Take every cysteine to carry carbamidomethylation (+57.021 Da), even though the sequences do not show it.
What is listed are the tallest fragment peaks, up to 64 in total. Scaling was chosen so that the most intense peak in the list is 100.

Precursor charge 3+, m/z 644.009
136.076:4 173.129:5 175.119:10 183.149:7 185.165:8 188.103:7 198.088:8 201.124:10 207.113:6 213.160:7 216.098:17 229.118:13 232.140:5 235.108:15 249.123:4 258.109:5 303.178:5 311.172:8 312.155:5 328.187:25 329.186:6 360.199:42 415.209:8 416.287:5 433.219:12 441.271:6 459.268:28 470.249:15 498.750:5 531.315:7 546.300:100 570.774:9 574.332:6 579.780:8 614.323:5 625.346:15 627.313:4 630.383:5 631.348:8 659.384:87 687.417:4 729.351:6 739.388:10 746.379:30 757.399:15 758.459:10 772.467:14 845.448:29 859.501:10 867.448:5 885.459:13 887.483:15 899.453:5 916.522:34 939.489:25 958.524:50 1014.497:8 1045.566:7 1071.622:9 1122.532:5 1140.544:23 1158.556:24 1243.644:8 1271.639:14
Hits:
1. EFRPLNQEGSILSVGAGR	99%
PTMs: none
Formula: C83H136N26O27
Calculated monoisotopic mass: 1929.0068 Da
Explained intensity: 59%
Cleavages seen: 13 of 17
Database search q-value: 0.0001
Protein: Slr1160 protein (slr1160, P74233)
Protein positions: 49-66
Observed mass: 1929.005 Da
Marked peaks:
ion	m/z
y1	175.12
y2	232.14
y3	303.18
y4	360.20
y5	459.27
y6	546.30
y7	659.38
y8	772.47
y9	859.50
y10	916.52
y11	1045.57
b3	433.22
b6	757.40
b7	885.46
b8	1014.50
b10	1158.56
b10 2+	579.78
b11	1271.64
b3-H2O	415.21
b5-H2O	625.35
b6-H2O	739.39
b7-H2O	867.45
b8-H2O 2+	498.75
b10-H2O	1140.54
b10-H2O 2+	570.77
b11-H2O 2+	627.31
a2	249.12
a11	1243.64
int SI-CO	173.13
int SI	201.12
int QE	258.11

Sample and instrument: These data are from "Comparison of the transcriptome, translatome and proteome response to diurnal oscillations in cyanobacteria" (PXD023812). Source organism: Synechocystis sp. PCC 6803 substr. GT-I. The sample: strain: PCC 6803 substrain GT-I; material: cells; medium: BG-11; setting: turbidostat photobioreactor, artificial day-night light regime, 7% CO2. Proteins were digested with trypsin. Run on Q Exactive HF, fragmented with HCD.